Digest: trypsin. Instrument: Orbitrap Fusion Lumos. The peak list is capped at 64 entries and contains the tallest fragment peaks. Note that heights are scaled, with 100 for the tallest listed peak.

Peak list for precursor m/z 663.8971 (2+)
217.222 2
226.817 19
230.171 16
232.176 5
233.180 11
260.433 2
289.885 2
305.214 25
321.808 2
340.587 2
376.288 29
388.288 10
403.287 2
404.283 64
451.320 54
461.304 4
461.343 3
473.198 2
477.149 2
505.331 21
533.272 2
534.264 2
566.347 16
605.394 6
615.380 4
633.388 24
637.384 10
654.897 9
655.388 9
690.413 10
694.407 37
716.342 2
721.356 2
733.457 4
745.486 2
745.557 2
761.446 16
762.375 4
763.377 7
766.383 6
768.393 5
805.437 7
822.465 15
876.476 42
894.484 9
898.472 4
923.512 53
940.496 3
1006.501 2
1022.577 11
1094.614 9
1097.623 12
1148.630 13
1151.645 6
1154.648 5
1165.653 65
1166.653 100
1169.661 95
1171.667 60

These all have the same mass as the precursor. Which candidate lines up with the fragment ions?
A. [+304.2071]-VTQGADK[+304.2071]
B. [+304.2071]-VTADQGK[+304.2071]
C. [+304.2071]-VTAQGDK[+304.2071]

Option A. Counting the matched b and y ions gives 12 for A, 6 for B and 8 for C.

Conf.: 99%
Fragment annotation:
451.320: y1+
566.347: y2+
637.384: y3+
694.407: y4+
822.465: y5+
923.512: y6+
404.283: b1+
505.331: b2+
633.388: b3+
690.413: b4+
761.446: b5+
876.476: b6+
805.437: y5-NH3+
615.380: b3-H2O+
376.288: a1+
605.394: a3+
733.457: a5+
654.897: prec-H2O++
655.388: prec-NH3++
305.214: whole tag